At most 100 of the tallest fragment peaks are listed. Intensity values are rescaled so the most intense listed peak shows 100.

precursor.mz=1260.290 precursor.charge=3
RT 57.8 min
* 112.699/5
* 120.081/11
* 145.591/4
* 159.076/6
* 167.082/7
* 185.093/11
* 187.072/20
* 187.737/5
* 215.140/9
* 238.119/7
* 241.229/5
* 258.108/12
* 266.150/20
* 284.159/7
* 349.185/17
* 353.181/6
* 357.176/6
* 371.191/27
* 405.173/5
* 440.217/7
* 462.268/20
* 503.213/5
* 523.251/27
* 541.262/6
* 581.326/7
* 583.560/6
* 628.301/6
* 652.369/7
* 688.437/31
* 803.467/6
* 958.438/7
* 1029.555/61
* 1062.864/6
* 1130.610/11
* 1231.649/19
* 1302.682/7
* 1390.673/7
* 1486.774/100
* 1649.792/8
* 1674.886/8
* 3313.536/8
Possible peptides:
#1 DAAPSVSPLASSASGAESSFTLASTPSATTPEDLILSSR: 0.90
Mods: none
Elemental formula: C160H260N42O63
Monoisotopic mass: 3777.8432 Da
Intensity explained: 82%
Backbone bonds with an ion: 14 of 38
Fragment assignments:
- y14, 1486.774
- y9, 1029.555
- y6, 688.437
- b6-H2O, 523.251
- internal PSVS, 371.191
- b2, 187.072
- internal PSV-H2O, 266.150
- y4, 462.268
- y11, 1231.649
- y3, 349.185
- b3, 258.108
- imm F, 120.081
- y10, 1130.610
- internal PS, 185.093
- internal TL, 215.140
- y16, 1674.886
- internal PS-H2O, 167.082
- y12, 1302.682
- internal PSVSPL, 581.326
- internal PSV, 284.159
- y7, 803.467
- internal ASTP, 357.176
- b7, 628.301
- a2, 159.076
- b6, 541.262

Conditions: The sample comes from Homo sapiens. The sample: material: ejaculated spermatozoa. Proteins were cut into peptides with trypsin. Method used for fragmentation: HCD.